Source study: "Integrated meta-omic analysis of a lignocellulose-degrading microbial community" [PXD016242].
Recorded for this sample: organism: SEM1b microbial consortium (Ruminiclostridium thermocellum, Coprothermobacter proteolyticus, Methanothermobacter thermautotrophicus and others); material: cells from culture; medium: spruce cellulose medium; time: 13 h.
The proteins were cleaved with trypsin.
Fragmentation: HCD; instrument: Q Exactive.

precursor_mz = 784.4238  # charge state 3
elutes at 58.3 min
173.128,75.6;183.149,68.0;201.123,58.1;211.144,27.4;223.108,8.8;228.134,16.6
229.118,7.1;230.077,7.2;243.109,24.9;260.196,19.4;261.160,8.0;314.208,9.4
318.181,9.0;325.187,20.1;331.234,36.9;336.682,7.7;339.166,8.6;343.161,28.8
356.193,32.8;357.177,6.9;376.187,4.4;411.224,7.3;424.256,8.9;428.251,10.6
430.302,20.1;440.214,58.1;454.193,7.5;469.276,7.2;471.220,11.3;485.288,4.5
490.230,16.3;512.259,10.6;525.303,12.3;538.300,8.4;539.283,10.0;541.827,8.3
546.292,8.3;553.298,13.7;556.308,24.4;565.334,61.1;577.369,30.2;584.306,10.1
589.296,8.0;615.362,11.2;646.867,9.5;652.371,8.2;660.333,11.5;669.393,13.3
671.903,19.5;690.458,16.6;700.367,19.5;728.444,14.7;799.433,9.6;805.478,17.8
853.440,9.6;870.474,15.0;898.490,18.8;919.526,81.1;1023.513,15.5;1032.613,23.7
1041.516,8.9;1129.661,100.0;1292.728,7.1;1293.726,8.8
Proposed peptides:
1) TVLNQIDSTSYPINDIFVALK: 0.99
Molecular formula: C107H171N25O34
Calculated mass: 2350.2420 Da
Share of listed intensity explained: 83%
Bond coverage: 15 of 20
Protein: Fimbrial assembly family protein (Cthe_1102, A3DEF5)
Neutral mass: 2350.250 Da
Assignments: a2 (173.13); PI-CO internal (183.15); b2 (201.12); PI internal (211.14); LN internal (228.13); ID internal (229.12); ND internal (230.08); NQ internal (243.11); y2 (260.20); IF internal (261.16); b3 (314.21); FVA internal (318.18); PIN internal (325.19); y3 (331.23); IND internal (343.16); LNQ internal (356.19); QID internal (357.18); DIF internal (376.19); b4-NH3 (411.22); b4 (428.25); y4 (430.30); PIND internal (440.21); LNQI internal (469.28); NQID internal (471.22); NDIF internal (490.23); b5-H2O (538.30); b5-NH3 (539.28); PINDI internal (553.30); b5 (556.31); y10^2+ (565.33); y5 (577.37); y11^2+ (646.87); b6-NH3 (652.37); b6 (669.39); y6 (690.46); PINDIF internal (700.37); y7 (805.48); b8-H2O (853.44); y8 (919.53); y9 (1032.61); b10-H2O (1041.52); y10 (1129.66); y11 (1292.73); y11 M+1 (1293.73)